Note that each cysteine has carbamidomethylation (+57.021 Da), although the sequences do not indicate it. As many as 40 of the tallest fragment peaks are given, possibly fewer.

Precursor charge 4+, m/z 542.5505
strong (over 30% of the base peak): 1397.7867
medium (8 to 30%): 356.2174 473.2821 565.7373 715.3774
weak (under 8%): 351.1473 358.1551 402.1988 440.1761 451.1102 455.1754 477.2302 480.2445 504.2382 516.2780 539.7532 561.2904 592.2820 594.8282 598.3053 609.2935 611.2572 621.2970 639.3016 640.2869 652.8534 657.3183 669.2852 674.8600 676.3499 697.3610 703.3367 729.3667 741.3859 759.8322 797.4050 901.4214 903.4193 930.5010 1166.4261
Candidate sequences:
1. GKDLENLPITRIEQSLQGR (toss-up)
Observed mass: 2166.173 Da
Interpreted peaks:
473.2821: y4
930.5010: y8
1397.7867: y12
657.3183: b6
639.3016: b6-H2O
640.2869: b6-NH3

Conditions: The sample was sourced from Flavobacterium johnsoniae. Conditions of this sample: medium: CYE medium. Proteins were proteolysed with trypsin. Spectra from timsTOF Pro.